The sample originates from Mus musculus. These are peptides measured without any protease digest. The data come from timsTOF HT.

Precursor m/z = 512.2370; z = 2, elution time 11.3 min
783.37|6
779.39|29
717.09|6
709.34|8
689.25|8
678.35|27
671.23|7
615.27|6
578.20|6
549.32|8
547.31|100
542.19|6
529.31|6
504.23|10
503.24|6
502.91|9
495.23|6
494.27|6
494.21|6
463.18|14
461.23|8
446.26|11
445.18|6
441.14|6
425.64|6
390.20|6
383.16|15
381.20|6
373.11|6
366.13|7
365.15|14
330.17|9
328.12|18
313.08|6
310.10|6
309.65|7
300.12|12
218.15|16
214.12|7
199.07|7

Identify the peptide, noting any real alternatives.
EDTMTEVKA - very strong

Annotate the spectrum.
218.15 y2 +KA | 446.26 y4 +EV | 547.31 y5 +T | 678.35 y6 +M | 779.39 y7 +T | 390.20 y7^2+ | 578.20 b5 | 381.20 y7-18^2+ | 328.12 b3-18 | 689.25 b6-18 | 503.24 prec-18^2+ | 330.17 TEV internal | 463.18 TMTE internal

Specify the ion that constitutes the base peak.
Peak m/z 547.31 -> y5: the last 5 residues (TEVKA), charge 1+.

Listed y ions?
y2, y4, y5, y6 and y7.

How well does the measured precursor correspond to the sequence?
From the calculated m/z, 512.2368, an error of +0.4 ppm follows.

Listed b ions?
b5.